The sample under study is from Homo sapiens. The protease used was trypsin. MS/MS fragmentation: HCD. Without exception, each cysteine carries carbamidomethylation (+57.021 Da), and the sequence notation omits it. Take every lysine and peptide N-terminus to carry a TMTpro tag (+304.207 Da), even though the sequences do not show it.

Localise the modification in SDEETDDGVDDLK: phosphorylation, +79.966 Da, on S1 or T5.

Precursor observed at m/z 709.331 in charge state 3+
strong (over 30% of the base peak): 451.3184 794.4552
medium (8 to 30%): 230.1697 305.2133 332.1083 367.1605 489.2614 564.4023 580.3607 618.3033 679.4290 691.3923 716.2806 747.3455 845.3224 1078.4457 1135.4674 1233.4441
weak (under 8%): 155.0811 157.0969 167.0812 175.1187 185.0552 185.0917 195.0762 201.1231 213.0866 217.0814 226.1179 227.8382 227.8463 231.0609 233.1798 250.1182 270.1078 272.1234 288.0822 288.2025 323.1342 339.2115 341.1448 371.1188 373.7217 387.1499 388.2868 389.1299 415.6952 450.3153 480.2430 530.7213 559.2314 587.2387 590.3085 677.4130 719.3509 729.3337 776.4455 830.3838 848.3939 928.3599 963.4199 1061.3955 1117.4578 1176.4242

Agreement with b2 at 587.2387, b3 at 716.2806 and b4 at 845.3224 is found for S1 but not for T5. The peptide is S[Phospho]DEETDDGVDDLK, with the modification on S1.

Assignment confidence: 90%
Annotated peaks:
internal GV 157.0969
internal TD 217.0814
internal DD 231.0609
internal DGV 272.1234
internal DDG 288.0822
whole tag 305.2133
internal TDD 332.1083
internal DDGV 387.1499
internal TDDG 389.1299
y1 451.3184
b2-H3PO4 489.2614
y2 564.4023
b2 587.2387
b3-H3PO4 618.3033
y3 679.4290
b3 716.2806
b4-H3PO4 747.3455
y4-H2O 776.4455
y4 794.4552
b4 845.3224
b5-H3PO4 848.3939
b5-H2O 928.3599
b6-H3PO4 963.4199
b6 1061.3955
b7-H3PO4 1078.4457
b8-H3PO4 1135.4674
b7 1176.4242
b8 1233.4441